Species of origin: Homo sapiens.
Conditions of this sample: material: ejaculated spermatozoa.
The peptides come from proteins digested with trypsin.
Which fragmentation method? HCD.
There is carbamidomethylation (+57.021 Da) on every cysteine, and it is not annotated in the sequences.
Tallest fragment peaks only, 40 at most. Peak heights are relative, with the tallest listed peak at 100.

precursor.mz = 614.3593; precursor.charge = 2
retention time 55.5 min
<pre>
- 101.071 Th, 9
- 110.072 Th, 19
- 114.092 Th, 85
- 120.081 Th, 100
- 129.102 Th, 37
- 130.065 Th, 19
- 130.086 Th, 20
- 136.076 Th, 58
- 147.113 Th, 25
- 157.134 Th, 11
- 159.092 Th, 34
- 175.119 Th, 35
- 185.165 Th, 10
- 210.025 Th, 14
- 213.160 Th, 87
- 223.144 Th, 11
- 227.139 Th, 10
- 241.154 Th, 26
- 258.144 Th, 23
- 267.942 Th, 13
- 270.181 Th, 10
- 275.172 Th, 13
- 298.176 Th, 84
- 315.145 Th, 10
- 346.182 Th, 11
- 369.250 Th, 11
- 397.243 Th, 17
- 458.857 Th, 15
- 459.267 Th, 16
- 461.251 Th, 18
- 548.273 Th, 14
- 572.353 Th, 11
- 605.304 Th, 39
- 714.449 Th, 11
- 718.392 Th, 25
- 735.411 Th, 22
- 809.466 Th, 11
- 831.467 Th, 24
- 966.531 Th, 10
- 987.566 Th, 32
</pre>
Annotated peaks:
| m/z | ion |
|---|---|
| 147.113 | y1 |
| 275.172 | y2 |
| 461.251 | y3 |
| 548.273 | y4 |
| 605.304 | y5 |
| 718.392 | y6 |
| 831.467 | y7 |
| 987.566 | y9 |
| 241.154 | b2 |
| 298.176 | b3 |
| 397.243 | b4 |
| 129.102 | y1-H2O |
| 130.086 | y1-NH3 |
| 258.144 | y2-NH3 |
| 223.144 | b2-H2O |
| 114.092 | a1 |
| 213.160 | a2 |
| 270.181 | a3 |
| 369.250 | a4 |
| 315.145 | internal-WQ |
| 101.071 | immonium Q |
| 159.092 | immonium W |
Ranked matches:
#1 [Acetyl]-VVGVLLGSWQK, probability 99%
Mods: acetylation on the N-terminus; Elemental formula: C58H94N14O15; Theoretical neutral mass: 1226.7023 Da; Precursor mass error: +1.4 ppm; Matched intensity: 62%; Cleavages seen: 9 of 10; Source protein: 26S proteasome non-ATPase regulatory subunit 7 (PSMD7, P51665); Location: 35-45; Taxon: Homo sapiens